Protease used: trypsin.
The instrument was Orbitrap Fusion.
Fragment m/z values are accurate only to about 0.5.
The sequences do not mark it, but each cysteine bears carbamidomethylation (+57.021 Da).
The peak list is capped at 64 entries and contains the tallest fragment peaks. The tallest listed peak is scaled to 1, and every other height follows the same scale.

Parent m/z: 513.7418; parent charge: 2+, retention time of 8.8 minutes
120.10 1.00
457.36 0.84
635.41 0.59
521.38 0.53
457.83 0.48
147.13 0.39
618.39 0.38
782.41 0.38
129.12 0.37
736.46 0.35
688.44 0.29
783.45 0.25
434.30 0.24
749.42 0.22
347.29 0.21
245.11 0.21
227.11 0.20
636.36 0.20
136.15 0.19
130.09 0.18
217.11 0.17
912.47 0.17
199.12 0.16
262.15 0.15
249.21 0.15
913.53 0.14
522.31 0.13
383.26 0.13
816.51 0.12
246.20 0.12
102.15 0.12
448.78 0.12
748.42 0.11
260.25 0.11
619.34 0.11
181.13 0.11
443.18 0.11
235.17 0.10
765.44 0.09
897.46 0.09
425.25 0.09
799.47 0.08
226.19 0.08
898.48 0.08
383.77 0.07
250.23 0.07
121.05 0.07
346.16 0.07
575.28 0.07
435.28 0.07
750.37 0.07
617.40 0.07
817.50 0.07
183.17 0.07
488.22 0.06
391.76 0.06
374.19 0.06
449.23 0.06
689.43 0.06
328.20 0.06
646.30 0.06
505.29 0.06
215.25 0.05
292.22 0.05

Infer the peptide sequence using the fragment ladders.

Converting the precursor at m/z 513.7418 (2+) to neutral mass gives 1025.469 Da.

y-ion series, C-terminus onward, starting at 19.018 (water plus a proton):
y1 147.13: +128.11 = K/Q
y2 260.25: +113.12 = L/I
y3 347.29: +87.04 = S
y4 434.30: +87.01 = S
y5 521.38: +87.08 = S
y6 635.41: +114.03 = N
y7 782.41: +147.00 = F
y8 897.46: +115.05 = D
From the end of the y ladder to the whole peptide (MH+): 129.02 = E

For the matched peptide, EDFNSSSIK, the calculated mass is 1025.467 Da. Note that the steps do not separate L from I or K from Q.

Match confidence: 0.99
Explained peaks:
120.10 imm(F)
635.41 y6
521.38 y5
147.13 y1
618.39 y6-NH3
782.41 y7
129.12 y1-H2O
783.45 y7+i
434.30 y4
347.29 y3
245.11 b2
227.11 b2-H2O
636.36 y6+i
217.11 a2
522.31 y5+i
102.15 a1
260.25 y2
619.34 y6-NH3+i
765.44 y7-NH3
897.46 y8
575.28 b5-H2O
435.28 y4+i
617.40 y6-H2O
488.22 b4-H2O
391.76 y7^2
374.19 b3-H2O
449.23 y8^2